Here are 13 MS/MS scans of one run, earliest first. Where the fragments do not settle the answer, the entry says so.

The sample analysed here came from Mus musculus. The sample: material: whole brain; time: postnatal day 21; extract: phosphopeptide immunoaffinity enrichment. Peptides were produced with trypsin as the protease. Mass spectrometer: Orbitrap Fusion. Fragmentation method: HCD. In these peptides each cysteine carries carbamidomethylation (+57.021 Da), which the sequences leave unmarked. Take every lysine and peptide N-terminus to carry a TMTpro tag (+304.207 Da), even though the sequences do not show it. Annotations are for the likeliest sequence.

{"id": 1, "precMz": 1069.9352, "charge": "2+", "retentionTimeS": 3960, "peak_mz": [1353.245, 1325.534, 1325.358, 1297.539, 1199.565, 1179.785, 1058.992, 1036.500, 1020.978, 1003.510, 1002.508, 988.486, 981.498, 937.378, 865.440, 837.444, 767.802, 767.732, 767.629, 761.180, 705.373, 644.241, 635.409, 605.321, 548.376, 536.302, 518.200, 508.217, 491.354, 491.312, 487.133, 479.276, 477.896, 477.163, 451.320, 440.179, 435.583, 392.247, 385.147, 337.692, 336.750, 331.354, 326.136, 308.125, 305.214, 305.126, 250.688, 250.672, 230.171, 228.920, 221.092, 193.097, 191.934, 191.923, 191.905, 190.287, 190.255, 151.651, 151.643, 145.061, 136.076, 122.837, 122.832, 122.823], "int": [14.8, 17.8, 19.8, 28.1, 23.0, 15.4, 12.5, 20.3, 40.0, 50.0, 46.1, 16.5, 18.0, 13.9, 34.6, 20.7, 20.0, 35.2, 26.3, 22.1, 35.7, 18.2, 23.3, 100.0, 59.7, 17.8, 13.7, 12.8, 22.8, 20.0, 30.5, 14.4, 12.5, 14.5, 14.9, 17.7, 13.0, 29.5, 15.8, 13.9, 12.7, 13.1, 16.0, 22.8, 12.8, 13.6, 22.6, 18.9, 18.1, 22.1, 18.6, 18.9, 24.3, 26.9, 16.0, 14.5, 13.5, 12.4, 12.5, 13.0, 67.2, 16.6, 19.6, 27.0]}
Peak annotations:
605.32  b4-H3PO4
136.08  imm Y
865.44  b6-H3PO4
392.25  b1
1297.54  b10
1199.57  b10-H3PO4
308.13  y3-H2O
1036.50  b9-H3PO4
536.30  b3
440.18  y5
326.14  y3
479.28  b2
145.06  y2-H2O
305.21  intact tag
Putative peptide: SSGS(+79.97)PYGGGYGSGGGSGGYGS [90%]
PTMs: phosphorylation on S4
Error: +0.4 ppm
Termini: one end was not made by the enzyme

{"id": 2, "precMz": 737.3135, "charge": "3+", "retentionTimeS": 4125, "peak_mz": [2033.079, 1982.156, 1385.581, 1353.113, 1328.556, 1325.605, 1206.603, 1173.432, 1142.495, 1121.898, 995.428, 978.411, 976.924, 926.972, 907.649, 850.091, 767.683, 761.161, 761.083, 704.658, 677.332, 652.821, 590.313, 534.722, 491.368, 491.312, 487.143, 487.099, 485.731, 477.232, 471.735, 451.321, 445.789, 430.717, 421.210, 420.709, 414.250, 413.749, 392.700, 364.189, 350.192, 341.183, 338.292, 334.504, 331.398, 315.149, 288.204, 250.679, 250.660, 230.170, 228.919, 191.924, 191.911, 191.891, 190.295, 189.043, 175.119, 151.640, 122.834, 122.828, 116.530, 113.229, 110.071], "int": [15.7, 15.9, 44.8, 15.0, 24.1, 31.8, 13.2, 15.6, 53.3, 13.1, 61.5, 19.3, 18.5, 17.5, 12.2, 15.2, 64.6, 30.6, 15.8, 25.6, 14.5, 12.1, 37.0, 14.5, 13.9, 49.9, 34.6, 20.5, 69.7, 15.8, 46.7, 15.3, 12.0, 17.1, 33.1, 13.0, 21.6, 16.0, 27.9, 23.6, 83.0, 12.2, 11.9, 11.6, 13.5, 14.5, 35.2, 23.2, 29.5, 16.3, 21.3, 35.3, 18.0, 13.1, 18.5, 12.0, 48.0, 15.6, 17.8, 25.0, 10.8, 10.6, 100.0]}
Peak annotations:
110.07  imm H
485.73  b7-H3PO4^2
995.43  y8
1142.50  y9
175.12  y1
1385.58  y12
590.31  b3-H3PO4
288.20  y2
421.21  b6-H3PO4^2
392.70  b5-H3PO4^2
704.66  precursor-H3PO4^3
1328.56  y11
364.19  b4-H3PO4^2
978.41  y8-NH3
534.72  b7^2
677.33  y5
Putative peptide: ES(+79.97)SHGGEFGCTMEELR [75%]; else ESS(+79.97)HGGEFGCTMEELR [20%]
Too few site-determining ions to place the modification firmly.
Protein match: Plasma membrane calcium-transporting ATPase 2 (Atp2b2, Q9R0K7)
Species: Mus musculus

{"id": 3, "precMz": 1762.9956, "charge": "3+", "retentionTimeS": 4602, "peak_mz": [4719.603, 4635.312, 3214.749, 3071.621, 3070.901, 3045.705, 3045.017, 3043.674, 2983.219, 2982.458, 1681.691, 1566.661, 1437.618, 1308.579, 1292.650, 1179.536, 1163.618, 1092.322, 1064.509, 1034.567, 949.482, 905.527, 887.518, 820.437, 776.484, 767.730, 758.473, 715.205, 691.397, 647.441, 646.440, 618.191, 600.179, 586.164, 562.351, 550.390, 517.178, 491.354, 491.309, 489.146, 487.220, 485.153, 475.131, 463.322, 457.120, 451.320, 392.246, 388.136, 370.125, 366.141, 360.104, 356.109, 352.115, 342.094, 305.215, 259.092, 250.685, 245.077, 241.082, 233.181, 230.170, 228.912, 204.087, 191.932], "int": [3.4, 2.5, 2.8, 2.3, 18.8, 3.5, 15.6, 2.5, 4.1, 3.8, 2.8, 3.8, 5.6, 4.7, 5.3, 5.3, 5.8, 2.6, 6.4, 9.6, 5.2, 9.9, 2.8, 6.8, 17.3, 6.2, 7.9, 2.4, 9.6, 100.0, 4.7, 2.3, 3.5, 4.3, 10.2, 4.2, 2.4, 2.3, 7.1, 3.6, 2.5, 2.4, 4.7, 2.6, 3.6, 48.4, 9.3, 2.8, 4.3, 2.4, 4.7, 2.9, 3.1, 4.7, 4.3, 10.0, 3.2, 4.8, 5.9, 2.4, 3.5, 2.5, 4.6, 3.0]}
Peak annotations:
647.44  y3
451.32  y1
776.48  y4
562.35  b3
259.09  EE internal
905.53  y5
1034.57  y6
691.40  b4
392.25  b1
758.47  y4-H2O
491.31  b2
820.44  b5
1064.51  b7
241.08  EE-H2O internal
1163.62  y7
1437.62  b10
1292.65  y8
1179.54  b8
949.48  b6
245.08  ED internal
1308.58  b9
475.13  DEDD internal
342.09  EDD-H2O internal
360.10  EDD internal
370.13  EEE-H2O internal
305.22  intact tag
550.39  y2
1566.66  b11
489.15  EEDD internal
887.52  y5-H2O
388.14  EEE internal
1681.69  b12
463.32  a2
517.18  EEEE internal
Putative peptide: SVAEEEDDEEEDEDDEDEDDEEEDDEDDDEEEEEEEPVK at M+2 [99%]
PTMs: only the fixed ones
Protein match: Nucleolin (Ncl, P09405)
Species: Mus musculus

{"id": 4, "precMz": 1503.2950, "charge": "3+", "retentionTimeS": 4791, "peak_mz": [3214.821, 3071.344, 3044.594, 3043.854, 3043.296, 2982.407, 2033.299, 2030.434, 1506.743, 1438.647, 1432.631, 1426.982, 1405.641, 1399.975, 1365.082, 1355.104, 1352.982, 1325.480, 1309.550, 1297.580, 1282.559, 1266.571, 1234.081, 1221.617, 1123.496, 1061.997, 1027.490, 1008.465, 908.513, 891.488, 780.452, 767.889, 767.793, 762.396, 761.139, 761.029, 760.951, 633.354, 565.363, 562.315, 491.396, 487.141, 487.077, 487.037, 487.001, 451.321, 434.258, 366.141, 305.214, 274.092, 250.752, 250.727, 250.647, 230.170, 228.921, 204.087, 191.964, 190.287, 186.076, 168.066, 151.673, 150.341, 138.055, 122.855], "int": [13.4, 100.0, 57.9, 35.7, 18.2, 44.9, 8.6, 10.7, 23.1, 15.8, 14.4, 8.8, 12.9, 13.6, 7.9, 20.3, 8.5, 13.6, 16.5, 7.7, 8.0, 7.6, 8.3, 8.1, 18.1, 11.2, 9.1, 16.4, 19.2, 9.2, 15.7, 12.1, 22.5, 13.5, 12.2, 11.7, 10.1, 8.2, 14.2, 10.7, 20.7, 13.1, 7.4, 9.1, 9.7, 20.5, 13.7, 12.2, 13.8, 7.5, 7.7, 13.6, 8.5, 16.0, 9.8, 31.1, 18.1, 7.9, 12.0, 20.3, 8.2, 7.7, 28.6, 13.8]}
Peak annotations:
1506.74  y11-H3PO4
451.32  y1
908.51  y5
1123.50  b7
1309.55  b9
1008.47  b6
780.45  y4
565.36  y2
305.21  intact tag
434.26  b1
762.40  b4
562.32  b2
891.49  y5-NH3
1027.49  b13-H3PO4^2
633.35  b3
Putative peptide: EQAEMDDADNS(+79.97)EKS(+79.97)VNEENGEVS(+79.97)EDQSQNK [85%]
PTMs: phosphorylation on S11, phosphorylation on S14 and phosphorylation on S23
Error: -2.7 ppm

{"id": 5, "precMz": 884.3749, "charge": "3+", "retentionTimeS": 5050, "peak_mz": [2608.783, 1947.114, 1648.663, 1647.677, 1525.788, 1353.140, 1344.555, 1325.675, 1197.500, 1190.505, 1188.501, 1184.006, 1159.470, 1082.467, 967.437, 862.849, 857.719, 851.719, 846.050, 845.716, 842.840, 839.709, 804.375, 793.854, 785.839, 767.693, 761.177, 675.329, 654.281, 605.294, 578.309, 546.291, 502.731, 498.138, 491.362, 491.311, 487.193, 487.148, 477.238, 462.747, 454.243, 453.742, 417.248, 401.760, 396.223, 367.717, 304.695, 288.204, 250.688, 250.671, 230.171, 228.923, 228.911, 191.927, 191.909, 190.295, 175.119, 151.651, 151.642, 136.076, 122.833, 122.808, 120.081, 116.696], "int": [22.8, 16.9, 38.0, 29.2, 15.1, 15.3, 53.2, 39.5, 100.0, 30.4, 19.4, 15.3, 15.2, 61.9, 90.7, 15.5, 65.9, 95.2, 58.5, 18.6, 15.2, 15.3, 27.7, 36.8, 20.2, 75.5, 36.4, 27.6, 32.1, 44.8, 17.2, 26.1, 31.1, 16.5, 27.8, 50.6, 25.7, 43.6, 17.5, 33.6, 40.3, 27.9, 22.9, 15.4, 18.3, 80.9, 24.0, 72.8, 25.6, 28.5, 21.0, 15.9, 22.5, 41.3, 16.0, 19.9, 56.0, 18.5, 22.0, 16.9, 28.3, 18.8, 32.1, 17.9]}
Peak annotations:
1197.50  y9
851.72  precursor-H3PO4^3
967.44  y7
367.72  b4-H2O^2
288.20  y2
1082.47  y8
175.12  y1
1344.56  y10
605.29  b9-H3PO4^2
793.85  b12-H3PO4^2
462.75  b6^2
120.08  imm F
654.28  b9^2
453.74  b6-H2O^2
804.38  y6
675.33  y5
546.29  y4
304.70  b2^2
417.25  y3
396.22  b5-H2O^2
136.08  imm Y
842.84  b12^2
Putative peptide: FRGSGDT(+79.97)SN(+0.98)FDDYEEEEIR [90%]
PTMs: phosphorylation on T7 and deamidation on N9
Error: -0.2 ppm
Protein match: cAMP-dependent protein kinase catalytic subunit beta (Prkacb, P68181)
Species: Mus musculus

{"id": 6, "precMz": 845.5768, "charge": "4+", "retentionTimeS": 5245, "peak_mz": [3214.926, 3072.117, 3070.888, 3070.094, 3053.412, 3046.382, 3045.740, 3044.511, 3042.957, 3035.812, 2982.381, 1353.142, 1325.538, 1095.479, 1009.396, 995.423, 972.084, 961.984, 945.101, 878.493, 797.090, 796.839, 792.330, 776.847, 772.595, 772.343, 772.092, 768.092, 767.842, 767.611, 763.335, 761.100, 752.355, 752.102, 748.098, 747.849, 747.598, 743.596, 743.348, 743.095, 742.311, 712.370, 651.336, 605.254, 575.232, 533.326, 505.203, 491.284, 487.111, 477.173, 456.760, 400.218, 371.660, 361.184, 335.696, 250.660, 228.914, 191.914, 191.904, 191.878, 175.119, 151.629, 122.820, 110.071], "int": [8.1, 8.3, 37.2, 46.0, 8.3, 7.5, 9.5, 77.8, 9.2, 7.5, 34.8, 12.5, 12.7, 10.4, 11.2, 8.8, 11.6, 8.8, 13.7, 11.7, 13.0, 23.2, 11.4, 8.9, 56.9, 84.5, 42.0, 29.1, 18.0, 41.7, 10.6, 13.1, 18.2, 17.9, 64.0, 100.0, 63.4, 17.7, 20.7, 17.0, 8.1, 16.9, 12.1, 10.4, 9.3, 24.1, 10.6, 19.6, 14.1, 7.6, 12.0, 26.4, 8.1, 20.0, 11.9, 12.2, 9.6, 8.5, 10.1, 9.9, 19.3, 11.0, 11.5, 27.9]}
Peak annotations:
110.07  imm H
400.22  b4^2
533.33  b2
361.18  y3
175.12  y1
456.76  b5^2
335.70  b3^2
605.25  y5
742.31  y6
371.66  y6^2
Putative peptide: LDHELS(+79.97)LDRES(+79.97)EAGTGS(+79.97)S(+79.97)EHEDGER [35%]; else LDHELS(+79.97)LDRESEAGT(+79.97)GS(+79.97)S(+79.97)EHEDGER [15%]; else LDHELS(+79.97)LDRES(+79.97)EAGT(+79.97)GSS(+79.97)EHEDGER [15%]; else LDHELS(+79.97)LDRES(+79.97)EAGT(+79.97)GS(+79.97)SEHEDGER [10%]
Too few site-determining ions to place the modification firmly.

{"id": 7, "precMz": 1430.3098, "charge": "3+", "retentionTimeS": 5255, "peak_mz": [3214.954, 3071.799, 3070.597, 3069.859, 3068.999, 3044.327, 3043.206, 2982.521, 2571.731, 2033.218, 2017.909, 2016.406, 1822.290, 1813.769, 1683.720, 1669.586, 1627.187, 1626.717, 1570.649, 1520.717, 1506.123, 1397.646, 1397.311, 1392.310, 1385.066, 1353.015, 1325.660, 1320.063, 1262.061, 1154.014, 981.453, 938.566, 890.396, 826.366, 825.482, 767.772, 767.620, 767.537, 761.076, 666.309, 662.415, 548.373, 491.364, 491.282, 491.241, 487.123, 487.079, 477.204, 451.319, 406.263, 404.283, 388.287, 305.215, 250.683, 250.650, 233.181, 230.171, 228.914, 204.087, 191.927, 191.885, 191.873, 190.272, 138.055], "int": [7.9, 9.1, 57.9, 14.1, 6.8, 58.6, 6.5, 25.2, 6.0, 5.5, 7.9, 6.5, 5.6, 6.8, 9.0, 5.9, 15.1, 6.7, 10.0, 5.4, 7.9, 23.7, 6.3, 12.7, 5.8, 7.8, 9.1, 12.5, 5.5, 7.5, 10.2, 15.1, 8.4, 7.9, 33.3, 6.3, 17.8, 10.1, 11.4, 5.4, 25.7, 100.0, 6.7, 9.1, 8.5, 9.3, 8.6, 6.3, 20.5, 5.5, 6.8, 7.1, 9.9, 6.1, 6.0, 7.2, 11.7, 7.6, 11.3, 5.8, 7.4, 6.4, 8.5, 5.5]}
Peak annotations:
548.37  y2
825.48  y4
662.42  y3
1397.65  precursor-H3PO4^3
451.32  y1
1627.19  b25-H3PO4^2
938.57  y5
981.45  b14-H3PO4^2
1570.65  b24-H3PO4^2
305.22  intact tag
1683.72  b26-H3PO4^2
890.40  b12^2
1506.12  b23-H3PO4^2
826.37  b11^2
1154.01  b17-H3PO4^2
1822.29  b28-H3PO4^2
406.26  b1
Putative peptide: TGEEREEEEEEQIS(+79.97)ESESEDEEN(+0.98)EIIYNPK [85%]
PTMs: phosphorylation on S14 and deamidation on N23
Error: +8.2 ppm
Protein match: Splicing factor 3A subunit 3 (Sf3a3, Q9D554)
Species: Mus musculus

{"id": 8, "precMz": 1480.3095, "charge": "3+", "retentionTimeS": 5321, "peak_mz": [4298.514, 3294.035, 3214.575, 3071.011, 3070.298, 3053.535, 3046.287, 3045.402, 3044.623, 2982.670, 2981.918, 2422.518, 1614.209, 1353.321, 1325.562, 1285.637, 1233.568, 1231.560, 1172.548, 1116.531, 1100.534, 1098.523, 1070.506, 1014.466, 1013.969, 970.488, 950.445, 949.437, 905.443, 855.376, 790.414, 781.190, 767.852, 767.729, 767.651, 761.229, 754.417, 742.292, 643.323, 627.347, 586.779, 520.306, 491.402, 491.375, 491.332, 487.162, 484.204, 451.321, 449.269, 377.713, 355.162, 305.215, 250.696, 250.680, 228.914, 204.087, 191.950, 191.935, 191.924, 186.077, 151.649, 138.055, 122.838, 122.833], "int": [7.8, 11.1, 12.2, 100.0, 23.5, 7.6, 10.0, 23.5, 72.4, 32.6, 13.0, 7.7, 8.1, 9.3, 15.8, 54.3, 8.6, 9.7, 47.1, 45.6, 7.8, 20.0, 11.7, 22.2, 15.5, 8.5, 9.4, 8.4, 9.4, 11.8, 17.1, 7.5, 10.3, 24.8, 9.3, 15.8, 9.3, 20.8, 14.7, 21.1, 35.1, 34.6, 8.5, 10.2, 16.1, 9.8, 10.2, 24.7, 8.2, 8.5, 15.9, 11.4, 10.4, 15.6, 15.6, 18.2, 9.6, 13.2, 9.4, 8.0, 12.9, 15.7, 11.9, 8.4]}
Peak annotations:
1285.64  y8
1172.55  y7
586.78  y7^2
451.32  y1
643.32  y8^2
305.22  intact tag
Putative peptide: EEEEEEEDSGSVAQHQSSNDTGTDEELET(+79.97)GPEQK at M+1 [30%]

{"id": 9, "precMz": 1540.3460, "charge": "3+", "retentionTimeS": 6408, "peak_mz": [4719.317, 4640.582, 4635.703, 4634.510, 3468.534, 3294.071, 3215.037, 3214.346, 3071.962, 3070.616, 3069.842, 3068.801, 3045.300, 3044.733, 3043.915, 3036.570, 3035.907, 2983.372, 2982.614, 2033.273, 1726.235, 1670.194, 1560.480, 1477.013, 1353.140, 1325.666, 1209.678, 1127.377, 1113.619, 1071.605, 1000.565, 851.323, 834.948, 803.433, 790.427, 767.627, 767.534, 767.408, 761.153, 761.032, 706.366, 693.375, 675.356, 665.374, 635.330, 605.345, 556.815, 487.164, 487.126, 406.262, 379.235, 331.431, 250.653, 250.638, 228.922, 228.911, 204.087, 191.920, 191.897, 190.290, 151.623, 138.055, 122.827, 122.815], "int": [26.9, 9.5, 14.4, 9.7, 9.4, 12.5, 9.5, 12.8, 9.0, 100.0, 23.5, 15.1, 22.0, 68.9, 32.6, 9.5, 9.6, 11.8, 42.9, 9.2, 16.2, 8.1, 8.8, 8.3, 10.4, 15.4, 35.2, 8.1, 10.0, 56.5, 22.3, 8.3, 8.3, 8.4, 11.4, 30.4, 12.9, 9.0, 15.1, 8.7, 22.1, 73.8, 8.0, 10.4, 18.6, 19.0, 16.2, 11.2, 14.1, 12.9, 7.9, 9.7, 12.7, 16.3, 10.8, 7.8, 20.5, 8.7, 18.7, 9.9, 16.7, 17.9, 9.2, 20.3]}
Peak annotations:
693.38  b4
1071.61  b8
1209.68  y11
1000.57  b7
706.37  y6
605.35  y11^2
635.33  y5
556.82  y10^2
406.26  b1
790.43  b5
379.24  PPLA internal
Putative peptide: TASEPPLAPPVS(+79.97)EEEDEEEEEEEDDNEPPPVIAPRPEH [60%]

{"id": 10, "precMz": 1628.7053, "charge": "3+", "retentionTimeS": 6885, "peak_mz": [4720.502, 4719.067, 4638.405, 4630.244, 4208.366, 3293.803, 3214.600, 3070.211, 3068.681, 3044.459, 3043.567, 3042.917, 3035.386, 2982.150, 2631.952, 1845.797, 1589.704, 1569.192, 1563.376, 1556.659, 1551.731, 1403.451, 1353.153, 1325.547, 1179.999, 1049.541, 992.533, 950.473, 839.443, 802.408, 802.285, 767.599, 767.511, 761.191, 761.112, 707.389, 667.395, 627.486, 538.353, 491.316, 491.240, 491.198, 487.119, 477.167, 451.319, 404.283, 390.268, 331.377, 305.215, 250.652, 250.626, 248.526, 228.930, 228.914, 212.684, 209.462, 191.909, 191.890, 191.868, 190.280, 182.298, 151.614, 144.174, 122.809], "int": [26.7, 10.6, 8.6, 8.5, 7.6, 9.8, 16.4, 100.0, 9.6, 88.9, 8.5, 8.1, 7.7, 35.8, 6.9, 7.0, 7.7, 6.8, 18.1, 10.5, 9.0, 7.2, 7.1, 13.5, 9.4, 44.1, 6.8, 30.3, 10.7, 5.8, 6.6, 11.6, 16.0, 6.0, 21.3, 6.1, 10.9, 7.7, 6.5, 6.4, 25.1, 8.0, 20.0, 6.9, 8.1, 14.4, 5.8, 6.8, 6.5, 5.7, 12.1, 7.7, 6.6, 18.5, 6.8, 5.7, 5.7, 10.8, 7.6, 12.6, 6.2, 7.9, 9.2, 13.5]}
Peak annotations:
1049.54  b7
950.47  b6
404.28  b1
667.40  y3
839.44  y5
451.32  y1
538.35  y2
305.22  intact tag
707.39  b4
Putative peptide: VESSENVPS(+79.97)PTHPPVVINAADDDEDDDDQFS(+79.97)EEGDESK at M+1 [50%]; else VESSENVPSPT(+79.97)HPPVVINAADDDEDDDDQFS(+79.97)EEGDESK at M+1 [5%]
Too few site-determining ions to place the modification firmly.

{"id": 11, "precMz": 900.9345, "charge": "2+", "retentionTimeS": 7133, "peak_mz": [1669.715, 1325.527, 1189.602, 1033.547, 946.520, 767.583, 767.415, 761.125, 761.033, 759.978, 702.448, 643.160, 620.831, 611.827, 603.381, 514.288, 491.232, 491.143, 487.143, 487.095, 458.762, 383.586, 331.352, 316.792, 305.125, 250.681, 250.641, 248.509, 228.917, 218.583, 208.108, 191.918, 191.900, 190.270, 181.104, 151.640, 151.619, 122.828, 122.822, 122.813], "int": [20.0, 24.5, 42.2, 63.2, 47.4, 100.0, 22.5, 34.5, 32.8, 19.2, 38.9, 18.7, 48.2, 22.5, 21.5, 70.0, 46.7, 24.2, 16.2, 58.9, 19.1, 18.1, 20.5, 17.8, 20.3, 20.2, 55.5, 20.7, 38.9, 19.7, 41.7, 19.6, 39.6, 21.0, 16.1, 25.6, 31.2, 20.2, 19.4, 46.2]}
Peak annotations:
514.29  y5
1033.55  b8
946.52  b7
1189.60  b10-H3PO4
702.45  b5
603.38  b4
Putative peptide: LGGAVEDSSS(+79.97)PPSTL [75%]; else LGGAVEDSS(+79.97)SPPSTL [5%]
Too few site-determining ions to place the modification firmly.

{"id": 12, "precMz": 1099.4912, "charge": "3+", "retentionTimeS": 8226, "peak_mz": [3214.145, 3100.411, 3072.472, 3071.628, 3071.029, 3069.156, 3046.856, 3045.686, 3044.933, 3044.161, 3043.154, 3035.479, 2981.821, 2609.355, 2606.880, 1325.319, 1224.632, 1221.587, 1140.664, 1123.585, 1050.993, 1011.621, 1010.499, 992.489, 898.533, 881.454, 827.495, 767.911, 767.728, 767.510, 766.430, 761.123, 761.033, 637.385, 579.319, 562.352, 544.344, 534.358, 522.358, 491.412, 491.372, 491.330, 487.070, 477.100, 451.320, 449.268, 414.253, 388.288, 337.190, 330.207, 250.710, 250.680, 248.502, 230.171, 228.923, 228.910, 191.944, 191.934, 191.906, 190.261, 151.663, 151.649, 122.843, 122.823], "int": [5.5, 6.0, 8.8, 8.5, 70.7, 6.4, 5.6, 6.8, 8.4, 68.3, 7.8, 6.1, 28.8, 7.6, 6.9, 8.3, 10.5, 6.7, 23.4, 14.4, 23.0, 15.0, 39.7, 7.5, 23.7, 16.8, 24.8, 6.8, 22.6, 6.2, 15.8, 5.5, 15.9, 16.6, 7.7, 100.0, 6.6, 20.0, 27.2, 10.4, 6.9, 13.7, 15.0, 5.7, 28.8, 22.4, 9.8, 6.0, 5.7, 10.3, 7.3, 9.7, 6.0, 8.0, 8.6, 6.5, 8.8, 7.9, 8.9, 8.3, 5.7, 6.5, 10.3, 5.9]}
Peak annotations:
562.35  b3
1010.50  y6
451.32  y1
522.36  y2
827.50  b6
898.53  b7
1140.66  b9
449.27  b2
534.36  a3
881.45  y5
637.39  y3
766.43  y4
1011.62  b8
1123.59  y7
1224.63  y8
579.32  PPAALE internal
992.49  y6-H2O
544.34  b3-H2O
337.19  PPAA internal
Putative peptide: GSLPPAALES(+79.97)S(+79.97)DS(+79.97)TNTTIEDEDAK [20%]; else GSLPPAALESS(+79.97)DS(+79.97)T(+79.97)NTTIEDEDAK [15%]; else GSLPPAALES(+79.97)SDS(+79.97)T(+79.97)NTTIEDEDAK [15%]; else GSLPPAALES(+79.97)S(+79.97)DST(+79.97)NTTIEDEDAK [10%]
Too few site-determining ions to place the modification firmly.

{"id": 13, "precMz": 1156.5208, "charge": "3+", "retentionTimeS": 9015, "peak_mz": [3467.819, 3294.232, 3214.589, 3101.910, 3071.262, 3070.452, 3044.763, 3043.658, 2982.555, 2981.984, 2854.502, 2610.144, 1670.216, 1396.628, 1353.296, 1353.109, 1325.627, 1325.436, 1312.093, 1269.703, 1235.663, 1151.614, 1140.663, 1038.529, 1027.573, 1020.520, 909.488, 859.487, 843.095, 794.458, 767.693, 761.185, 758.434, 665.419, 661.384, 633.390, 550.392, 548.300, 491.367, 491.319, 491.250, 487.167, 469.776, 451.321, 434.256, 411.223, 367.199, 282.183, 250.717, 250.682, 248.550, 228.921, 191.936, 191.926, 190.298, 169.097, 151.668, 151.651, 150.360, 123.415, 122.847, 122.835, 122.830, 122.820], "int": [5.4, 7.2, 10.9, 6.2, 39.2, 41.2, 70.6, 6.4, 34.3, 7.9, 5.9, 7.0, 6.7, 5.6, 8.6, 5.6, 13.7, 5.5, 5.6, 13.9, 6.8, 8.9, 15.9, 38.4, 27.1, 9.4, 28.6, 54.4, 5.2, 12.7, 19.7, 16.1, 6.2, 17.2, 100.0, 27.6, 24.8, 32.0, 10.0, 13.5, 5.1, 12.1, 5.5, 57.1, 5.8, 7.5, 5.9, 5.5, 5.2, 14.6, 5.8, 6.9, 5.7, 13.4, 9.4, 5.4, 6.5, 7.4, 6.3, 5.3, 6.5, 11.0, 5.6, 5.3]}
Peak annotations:
661.38  b3
451.32  y1
859.49  b5
1038.53  y6
548.30  b2
909.49  y5
633.39  a3
1027.57  b7
550.39  y2
665.42  y3
1140.66  b8
1269.70  b9
794.46  y4
1020.52  y6-H2O
1151.61  y7
411.22  PALE internal
758.43  b4
367.20  PTPA internal
434.26  b1
282.18  PAL internal
169.10  PA internal
Putative peptide: ENIPTPALES(+79.97)TES(+79.97)S(+79.97)NTTIEDEDVK [10%]; else ENIPTPALESTES(+79.97)S(+79.97)NT(+79.97)TIEDEDVK [10%]; else ENIPTPALEST(+79.97)ES(+79.97)S(+79.97)NTTIEDEDVK [10%]; else ENIPTPALES(+79.97)TES(+79.97)SNT(+79.97)TIEDEDVK [5%]
Too few site-determining ions to place the modification firmly.